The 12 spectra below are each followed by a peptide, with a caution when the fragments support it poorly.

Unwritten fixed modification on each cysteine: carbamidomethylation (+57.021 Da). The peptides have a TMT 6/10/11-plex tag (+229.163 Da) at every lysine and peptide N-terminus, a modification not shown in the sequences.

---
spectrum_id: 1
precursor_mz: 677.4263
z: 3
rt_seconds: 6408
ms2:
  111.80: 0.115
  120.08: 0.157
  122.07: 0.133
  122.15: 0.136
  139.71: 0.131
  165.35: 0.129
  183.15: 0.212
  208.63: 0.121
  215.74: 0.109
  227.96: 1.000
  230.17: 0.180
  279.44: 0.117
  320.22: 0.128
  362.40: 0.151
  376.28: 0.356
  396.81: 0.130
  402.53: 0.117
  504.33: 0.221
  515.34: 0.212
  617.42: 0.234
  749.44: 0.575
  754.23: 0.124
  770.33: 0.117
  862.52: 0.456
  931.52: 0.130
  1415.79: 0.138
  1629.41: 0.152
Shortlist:
1) TLAYALPLVELLQK - 90%
Theoretical neutral mass: 2029.2593 Da
Order taken from the database: T1-A3, Y4-A5, P7-L11
Identified fragments: 230.17: whole tag; 376.28: y1; 504.33: y2; 515.34: b3; 617.42: y3; 749.44: b5; 862.52: b6

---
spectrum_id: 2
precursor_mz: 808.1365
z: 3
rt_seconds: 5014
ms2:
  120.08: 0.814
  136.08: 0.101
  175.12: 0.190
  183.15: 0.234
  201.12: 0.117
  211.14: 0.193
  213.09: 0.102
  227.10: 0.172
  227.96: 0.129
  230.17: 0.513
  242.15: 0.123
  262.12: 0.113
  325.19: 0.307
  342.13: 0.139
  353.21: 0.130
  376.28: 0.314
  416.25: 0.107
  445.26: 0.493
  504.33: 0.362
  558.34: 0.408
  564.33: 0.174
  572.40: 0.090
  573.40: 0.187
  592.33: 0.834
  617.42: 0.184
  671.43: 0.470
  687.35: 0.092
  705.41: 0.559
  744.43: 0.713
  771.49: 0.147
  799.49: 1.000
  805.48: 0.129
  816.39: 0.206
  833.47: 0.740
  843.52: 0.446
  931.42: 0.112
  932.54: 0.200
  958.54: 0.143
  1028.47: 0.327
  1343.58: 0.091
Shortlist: unassigned

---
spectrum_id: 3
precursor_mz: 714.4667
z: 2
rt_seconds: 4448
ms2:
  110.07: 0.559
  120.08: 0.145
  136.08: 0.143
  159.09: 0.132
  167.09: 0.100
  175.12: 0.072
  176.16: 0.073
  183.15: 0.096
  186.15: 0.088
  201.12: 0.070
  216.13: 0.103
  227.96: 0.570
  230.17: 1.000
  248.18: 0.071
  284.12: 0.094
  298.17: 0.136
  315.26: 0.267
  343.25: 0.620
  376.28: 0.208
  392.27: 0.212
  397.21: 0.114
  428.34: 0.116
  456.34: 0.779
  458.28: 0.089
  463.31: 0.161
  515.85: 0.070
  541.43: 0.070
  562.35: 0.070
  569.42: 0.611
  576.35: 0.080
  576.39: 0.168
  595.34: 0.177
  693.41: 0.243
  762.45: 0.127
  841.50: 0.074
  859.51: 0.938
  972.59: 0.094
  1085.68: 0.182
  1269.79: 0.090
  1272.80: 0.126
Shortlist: none found

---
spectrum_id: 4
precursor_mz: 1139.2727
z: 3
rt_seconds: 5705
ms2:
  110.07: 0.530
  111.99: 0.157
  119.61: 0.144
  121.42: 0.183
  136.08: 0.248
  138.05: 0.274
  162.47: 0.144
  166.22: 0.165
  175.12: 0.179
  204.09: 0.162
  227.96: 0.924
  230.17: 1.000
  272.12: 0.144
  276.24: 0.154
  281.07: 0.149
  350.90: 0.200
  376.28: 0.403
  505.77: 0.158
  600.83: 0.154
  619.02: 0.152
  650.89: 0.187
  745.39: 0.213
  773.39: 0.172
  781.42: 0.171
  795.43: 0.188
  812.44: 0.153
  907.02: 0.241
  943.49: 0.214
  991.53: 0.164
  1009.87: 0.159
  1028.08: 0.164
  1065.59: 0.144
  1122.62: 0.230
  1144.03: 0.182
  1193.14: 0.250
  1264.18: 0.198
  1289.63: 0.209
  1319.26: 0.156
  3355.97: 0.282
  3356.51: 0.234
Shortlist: unknown

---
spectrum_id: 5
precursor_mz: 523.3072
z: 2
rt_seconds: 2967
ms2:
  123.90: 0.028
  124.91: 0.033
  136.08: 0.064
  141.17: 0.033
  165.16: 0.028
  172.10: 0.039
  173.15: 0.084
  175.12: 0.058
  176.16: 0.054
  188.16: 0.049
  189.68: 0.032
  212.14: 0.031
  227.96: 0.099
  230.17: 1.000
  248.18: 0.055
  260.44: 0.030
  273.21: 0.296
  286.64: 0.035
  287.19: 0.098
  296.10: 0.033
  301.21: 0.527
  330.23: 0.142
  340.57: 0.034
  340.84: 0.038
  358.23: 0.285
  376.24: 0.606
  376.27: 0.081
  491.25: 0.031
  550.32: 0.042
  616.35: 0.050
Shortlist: no reliable match

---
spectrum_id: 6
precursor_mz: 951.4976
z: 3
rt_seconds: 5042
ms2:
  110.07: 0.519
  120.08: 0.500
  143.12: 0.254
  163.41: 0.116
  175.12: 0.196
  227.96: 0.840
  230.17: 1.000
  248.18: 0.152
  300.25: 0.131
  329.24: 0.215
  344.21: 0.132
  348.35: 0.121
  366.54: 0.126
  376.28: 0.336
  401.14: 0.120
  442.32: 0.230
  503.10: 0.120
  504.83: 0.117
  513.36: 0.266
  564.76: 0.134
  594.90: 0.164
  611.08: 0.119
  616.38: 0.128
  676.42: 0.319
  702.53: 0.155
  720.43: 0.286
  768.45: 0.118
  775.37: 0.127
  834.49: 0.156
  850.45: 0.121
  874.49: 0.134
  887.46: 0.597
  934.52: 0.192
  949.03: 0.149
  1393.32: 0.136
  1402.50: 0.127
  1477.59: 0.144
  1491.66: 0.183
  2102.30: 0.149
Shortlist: unidentified

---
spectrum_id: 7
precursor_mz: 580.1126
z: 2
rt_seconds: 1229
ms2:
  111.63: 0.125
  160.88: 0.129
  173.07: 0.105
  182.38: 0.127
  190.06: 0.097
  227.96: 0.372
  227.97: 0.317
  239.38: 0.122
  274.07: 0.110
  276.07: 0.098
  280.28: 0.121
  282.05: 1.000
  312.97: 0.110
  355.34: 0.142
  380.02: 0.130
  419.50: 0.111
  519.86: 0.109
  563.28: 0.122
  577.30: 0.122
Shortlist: unidentified

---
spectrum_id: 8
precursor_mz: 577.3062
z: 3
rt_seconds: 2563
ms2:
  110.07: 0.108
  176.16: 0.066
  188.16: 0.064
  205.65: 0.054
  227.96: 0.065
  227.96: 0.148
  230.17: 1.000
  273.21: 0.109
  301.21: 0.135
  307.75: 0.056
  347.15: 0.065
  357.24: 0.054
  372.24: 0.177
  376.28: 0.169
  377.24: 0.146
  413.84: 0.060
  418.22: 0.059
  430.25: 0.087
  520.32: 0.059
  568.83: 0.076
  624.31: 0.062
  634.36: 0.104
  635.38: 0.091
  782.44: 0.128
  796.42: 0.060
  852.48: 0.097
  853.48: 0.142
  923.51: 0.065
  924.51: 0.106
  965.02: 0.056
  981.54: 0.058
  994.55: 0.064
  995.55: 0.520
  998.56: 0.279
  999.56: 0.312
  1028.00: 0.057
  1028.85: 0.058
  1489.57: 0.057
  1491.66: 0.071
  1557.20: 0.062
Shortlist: no confident match

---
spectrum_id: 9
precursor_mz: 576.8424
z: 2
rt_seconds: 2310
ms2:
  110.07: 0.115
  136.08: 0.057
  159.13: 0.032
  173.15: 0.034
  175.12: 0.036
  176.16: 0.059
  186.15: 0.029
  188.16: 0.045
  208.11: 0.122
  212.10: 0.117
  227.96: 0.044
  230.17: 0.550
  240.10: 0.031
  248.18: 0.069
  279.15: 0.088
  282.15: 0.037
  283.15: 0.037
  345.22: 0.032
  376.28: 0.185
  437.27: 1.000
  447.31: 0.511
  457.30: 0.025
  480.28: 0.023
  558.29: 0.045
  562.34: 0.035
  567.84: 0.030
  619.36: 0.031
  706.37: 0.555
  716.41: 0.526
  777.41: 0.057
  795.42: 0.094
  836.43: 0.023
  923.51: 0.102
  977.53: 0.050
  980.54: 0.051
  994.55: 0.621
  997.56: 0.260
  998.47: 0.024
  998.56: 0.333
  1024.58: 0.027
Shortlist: unassigned

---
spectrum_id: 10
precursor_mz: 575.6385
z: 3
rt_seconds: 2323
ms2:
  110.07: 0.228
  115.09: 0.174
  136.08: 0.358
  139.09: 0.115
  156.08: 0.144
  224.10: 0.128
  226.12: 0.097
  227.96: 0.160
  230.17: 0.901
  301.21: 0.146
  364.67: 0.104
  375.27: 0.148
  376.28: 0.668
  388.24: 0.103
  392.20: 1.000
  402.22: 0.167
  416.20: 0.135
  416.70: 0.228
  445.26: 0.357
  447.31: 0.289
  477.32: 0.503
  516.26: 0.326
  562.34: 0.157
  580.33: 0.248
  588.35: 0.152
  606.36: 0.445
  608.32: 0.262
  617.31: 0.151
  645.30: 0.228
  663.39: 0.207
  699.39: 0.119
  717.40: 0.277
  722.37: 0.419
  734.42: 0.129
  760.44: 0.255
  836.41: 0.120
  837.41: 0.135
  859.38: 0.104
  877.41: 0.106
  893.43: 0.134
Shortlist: none found

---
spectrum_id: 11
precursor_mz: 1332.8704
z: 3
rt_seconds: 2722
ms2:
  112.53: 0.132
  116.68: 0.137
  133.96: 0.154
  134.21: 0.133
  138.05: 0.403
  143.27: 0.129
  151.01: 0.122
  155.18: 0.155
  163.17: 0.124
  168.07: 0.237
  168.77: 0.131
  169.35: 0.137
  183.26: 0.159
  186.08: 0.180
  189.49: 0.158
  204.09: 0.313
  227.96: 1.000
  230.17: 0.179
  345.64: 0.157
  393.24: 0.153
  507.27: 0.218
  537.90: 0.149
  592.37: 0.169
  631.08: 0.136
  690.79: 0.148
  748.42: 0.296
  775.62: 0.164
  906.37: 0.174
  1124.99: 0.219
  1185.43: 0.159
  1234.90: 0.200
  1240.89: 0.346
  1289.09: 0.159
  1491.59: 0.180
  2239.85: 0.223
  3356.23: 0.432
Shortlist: no reliable match

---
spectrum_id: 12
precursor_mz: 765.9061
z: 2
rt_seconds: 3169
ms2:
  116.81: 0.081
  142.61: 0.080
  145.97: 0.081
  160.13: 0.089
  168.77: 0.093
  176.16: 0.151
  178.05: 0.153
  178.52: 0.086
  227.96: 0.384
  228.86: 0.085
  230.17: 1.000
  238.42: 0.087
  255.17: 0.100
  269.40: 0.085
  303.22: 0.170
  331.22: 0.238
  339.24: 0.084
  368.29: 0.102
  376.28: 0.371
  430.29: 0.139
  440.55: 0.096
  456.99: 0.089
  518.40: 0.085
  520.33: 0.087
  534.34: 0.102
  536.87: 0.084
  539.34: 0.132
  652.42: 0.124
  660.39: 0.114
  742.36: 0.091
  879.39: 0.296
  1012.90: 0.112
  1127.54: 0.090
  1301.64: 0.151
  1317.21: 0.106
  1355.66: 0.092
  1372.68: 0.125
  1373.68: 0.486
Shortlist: no confident match

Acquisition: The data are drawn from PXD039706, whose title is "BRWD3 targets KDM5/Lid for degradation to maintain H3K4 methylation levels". Sample: Drosophila melanogaster. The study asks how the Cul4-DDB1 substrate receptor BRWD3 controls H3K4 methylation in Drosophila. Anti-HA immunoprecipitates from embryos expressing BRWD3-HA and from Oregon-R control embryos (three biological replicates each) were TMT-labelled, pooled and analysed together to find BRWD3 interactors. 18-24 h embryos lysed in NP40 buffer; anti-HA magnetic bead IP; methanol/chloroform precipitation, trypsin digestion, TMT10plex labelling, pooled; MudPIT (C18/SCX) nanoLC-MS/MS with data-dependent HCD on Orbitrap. Recorded for this sample: material: embryos; time: 18-24 h after egg laying; extract: anti-HA immunoprecipitation; mixed conditions: BRWD3-HA IP and Oregon-R control IP, 3 replicates each. Enzymatic digestion was performed using trypsin. MS2 spectra: HCD, acquired on Orbitrap Fusion.